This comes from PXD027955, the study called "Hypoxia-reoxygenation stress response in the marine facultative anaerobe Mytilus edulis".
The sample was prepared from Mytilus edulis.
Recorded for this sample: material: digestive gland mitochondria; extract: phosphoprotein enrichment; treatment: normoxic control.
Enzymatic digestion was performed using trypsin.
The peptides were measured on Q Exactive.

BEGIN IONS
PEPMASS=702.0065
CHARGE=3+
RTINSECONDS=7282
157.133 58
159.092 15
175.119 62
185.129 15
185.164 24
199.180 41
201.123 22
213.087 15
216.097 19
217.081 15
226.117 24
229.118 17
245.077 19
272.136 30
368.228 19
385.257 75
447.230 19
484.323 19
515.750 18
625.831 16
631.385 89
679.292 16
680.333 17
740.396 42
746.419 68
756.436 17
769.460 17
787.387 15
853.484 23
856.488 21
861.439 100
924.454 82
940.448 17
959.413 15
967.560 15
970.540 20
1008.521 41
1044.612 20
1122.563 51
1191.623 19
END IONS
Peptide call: ALDEFYDKNFN[+0.9840]DFVPLR (prob. 0.99)
Molecular formula: C98H138N22O30 | Mass error: +1.3 ppm | Bond coverage: 10 of 16 | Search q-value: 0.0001 | Protein's organism: Mytilus edulis | Observed mass: 2102.998 Da
Fragment annotation: 157.133 is a2; 175.119 is y1; 185.129 is b2; 201.123 is int. LD-CO; 217.081 is int. DE-CO; 229.118 is int. LD; 245.077 is int. DE; 368.228 is y3-NH3; 385.257 is y3; 484.323 is y4; 625.831 is y10^2+; 631.385 is y5; 746.419 is y6; 861.439 is y7; 1008.521 is y8; 1122.563 is y9